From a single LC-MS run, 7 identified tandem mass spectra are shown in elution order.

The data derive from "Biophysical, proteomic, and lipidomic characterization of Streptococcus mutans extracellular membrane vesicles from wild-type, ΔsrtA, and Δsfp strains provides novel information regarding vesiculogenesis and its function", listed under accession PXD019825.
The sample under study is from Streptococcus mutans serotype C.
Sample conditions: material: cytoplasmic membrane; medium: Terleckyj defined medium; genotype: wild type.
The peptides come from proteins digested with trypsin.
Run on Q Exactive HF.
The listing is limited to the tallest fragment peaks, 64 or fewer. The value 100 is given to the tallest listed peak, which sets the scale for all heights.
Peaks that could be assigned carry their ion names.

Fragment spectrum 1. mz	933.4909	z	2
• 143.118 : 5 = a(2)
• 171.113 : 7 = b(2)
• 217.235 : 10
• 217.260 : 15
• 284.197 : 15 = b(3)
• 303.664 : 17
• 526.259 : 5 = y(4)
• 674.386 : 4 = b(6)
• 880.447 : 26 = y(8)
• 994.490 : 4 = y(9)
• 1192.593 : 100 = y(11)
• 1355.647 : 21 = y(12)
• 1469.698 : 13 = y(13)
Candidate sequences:
#1 AVILNYPTNPTGVTYSR (confidence 99%)
Mods: none | Backbone bonds with an ion: 8 of 16 | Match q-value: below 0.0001 | From protein: Aminotransferase (IGS65_007805, A0AAX1K1Z3)

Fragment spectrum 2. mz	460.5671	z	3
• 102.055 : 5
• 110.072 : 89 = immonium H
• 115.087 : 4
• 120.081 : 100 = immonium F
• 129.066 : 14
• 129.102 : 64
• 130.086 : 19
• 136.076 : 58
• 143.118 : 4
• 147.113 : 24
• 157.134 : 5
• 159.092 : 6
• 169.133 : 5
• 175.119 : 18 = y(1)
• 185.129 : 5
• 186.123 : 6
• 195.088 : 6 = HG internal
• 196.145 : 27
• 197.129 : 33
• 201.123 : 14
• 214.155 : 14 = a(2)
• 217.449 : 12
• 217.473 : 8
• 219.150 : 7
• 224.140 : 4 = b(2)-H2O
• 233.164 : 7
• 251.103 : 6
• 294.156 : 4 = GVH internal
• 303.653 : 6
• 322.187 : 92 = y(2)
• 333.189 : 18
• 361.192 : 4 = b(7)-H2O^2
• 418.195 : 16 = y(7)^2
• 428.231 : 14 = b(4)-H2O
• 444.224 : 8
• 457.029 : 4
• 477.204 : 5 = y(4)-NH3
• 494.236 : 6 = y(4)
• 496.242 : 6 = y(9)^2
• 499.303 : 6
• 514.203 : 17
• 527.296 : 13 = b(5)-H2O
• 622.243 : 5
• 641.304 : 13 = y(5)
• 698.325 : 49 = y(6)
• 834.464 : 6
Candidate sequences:
#1 QIFGVHGFGDFR (confidence 99%)
Mods: none | Backbone bonds with an ion: 7 of 11 | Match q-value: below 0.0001 | From protein: Alpha-galactosidase (aga, P27756)

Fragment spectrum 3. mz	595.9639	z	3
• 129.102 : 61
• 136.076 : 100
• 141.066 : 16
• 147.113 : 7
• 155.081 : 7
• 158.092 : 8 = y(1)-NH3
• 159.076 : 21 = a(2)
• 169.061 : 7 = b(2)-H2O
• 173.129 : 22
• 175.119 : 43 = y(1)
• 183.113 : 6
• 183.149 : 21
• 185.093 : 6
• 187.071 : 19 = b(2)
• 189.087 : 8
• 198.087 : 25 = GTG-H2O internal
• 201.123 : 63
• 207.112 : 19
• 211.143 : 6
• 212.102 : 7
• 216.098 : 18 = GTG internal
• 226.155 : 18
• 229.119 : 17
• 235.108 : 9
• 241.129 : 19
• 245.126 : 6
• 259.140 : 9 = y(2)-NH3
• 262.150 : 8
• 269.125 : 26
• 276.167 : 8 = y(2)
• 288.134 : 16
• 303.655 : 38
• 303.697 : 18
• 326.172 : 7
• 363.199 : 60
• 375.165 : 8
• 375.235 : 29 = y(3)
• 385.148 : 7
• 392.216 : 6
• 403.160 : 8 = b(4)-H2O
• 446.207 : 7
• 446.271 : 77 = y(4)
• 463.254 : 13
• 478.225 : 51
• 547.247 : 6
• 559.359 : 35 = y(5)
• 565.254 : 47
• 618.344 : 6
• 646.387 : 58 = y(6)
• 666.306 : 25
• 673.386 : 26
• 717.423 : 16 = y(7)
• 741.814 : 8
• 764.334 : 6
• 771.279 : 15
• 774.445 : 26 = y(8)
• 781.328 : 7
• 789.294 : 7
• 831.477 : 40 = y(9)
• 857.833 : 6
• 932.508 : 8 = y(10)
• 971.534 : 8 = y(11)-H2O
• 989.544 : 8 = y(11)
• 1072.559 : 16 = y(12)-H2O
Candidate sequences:
#1 EGFSFQTGTGGASLAVTR (confidence 99%)
Mods: none | Backbone bonds with an ion: 12 of 17 | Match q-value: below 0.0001 | From protein: Citrate lyase alpha chain (citF, A0AAX1K3X1)

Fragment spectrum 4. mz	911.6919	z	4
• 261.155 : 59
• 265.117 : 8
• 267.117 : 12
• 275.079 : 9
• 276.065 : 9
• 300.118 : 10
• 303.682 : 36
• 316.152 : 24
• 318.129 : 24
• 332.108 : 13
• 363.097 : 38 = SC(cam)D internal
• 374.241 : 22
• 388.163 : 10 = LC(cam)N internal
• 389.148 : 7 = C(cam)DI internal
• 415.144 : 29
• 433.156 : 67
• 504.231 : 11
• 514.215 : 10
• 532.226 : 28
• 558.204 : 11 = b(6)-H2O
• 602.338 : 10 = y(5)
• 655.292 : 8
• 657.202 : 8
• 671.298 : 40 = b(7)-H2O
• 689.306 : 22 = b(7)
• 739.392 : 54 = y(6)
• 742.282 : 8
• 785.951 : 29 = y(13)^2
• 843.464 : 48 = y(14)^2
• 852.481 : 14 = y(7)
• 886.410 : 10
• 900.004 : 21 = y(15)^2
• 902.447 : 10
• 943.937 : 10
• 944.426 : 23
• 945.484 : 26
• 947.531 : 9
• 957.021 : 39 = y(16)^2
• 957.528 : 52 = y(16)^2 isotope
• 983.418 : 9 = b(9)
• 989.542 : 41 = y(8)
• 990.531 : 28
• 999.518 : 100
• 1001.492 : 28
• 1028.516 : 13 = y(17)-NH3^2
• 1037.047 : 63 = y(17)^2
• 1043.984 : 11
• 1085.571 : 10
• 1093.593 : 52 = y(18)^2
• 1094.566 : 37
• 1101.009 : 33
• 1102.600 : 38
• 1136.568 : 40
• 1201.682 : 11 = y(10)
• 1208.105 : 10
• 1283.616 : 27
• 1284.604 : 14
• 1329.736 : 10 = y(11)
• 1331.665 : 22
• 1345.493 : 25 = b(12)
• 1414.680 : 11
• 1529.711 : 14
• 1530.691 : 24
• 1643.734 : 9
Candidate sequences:
#1 SGSDQTIYMSC(cam)DILC(cam)NIDLQQVIHLHNANKR (confidence 99%)
Mods: carbamidomethylation on C11 and carbamidomethylation on C15 | Backbone bonds with an ion: 15 of 30 | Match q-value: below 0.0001 | From protein: Glucose-1-phosphate adenylyltransferase subunit GlgD (glgD, A0AAX1K3I5)

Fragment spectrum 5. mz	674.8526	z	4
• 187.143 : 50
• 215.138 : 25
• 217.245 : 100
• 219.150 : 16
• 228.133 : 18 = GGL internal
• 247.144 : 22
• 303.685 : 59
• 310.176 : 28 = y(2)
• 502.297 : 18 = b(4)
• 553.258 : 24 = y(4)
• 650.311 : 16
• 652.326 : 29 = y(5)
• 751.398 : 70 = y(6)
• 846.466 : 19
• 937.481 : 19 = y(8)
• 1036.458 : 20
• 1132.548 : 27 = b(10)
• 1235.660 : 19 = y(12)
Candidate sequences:
#1 KPIYPSVDTMVTEGGLASVVVDQYK (confidence 90%)
Mods: none | Backbone bonds with an ion: 8 of 24 | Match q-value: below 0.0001 | From protein: ABC transporter substrate-binding protein (IGS65_001420, A0AAX1K2Z9)

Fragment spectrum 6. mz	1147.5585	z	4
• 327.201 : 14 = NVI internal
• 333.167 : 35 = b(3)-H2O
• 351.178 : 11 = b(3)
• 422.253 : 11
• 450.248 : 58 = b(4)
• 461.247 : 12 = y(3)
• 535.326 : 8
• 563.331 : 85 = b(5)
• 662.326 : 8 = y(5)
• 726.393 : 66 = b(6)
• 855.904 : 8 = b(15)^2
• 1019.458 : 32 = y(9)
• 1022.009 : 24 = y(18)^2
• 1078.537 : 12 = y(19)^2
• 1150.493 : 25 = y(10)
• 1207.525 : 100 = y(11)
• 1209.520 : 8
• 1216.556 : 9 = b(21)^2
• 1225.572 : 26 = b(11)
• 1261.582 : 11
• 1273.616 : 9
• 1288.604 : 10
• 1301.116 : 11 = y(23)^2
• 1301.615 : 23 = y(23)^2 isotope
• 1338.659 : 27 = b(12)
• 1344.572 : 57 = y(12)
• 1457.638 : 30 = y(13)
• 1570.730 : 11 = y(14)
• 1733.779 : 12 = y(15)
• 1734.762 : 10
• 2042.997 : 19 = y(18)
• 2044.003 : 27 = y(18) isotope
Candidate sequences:
#1 HVNVIYPDASEIKEDYINDTDIPVLYLLHGMGGNENSWQK (confidence 90%)
Mods: none | Backbone bonds with an ion: 19 of 39 | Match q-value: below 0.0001 | From protein: Esterase family protein (IGS65_001445, A0AAX1K348)

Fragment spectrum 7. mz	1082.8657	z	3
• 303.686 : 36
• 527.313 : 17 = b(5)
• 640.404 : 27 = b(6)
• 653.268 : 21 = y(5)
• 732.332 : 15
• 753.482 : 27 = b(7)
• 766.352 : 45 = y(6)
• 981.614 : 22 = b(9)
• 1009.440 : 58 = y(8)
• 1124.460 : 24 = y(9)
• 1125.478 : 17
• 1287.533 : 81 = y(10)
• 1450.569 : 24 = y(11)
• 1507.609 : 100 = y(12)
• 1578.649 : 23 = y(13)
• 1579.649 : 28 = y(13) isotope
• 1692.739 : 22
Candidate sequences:
#1 LGKEVILIDVVDTC(cam)LAGYYDQDLSEMMR (confidence 90%)
Mods: carbamidomethylation on C14 | Backbone bonds with an ion: 12 of 27 | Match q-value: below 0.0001